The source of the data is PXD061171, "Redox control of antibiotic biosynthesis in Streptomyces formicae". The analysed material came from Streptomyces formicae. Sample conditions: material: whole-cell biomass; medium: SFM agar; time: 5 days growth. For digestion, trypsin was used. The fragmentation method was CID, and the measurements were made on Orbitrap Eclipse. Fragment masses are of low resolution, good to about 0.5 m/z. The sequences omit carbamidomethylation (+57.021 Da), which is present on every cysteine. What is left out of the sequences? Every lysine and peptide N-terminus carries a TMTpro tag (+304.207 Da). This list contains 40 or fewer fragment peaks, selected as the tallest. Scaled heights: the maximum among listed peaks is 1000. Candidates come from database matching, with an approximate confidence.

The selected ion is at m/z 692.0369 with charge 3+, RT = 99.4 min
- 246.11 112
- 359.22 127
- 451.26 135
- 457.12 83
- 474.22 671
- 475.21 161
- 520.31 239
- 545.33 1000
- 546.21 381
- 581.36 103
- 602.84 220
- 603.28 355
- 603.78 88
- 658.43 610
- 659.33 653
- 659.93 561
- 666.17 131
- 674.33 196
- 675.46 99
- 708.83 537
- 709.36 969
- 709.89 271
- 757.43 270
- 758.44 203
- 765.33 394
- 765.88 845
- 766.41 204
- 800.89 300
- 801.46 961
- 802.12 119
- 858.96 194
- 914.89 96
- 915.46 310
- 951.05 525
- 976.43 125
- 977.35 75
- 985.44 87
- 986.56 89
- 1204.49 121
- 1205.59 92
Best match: SGAPDEDLDLVLADLAR (confidence 99%)
Modifications: only the fixed ones; Elemental formula: C83[13C]7H149N21[15N]2O32; Theoretical neutral mass: 2073.0915 Da; Precursor error: -1.2 ppm; Share of listed intensity explained: 59%; Species: Streptomyces formicae; Order not fixed by the main ion series: S1-A3, P4-D7, A16-R17
Peak assignments:
- 246.11 112 y2
- 359.22 127 y3
- 451.26 135 none
- 457.12 83 none
- 474.22 671 y4
- 475.21 161 y4 isotope
- 520.31 239 b3
- 545.33 1000 y5
- 546.21 381 y5 isotope
- 581.36 103 none
- 602.84 220 none
- 603.28 355 b9++
- 603.78 88 none
- 658.43 610 y6
- 659.33 653 b10++
- 659.93 561 none
- 666.17 131 none
- 674.33 196 none
- 675.46 99 none
- 708.83 537 none
- 709.36 969 b11++
- 709.89 271 none
- 757.43 270 y7
- 758.44 203 none
- 765.33 394 none
- 765.88 845 b12++
- 766.41 204 none
- 800.89 300 b13++
- 801.46 961 none
- 802.12 119 none
- 858.96 194 none
- 914.89 96 none
- 915.46 310 b15++
- 951.05 525 none
- 976.43 125 b7
- 977.35 75 b7 isotope
- 985.44 87 y9
- 986.56 89 none
- 1204.49 121 b9
- 1205.59 92 b9 isotope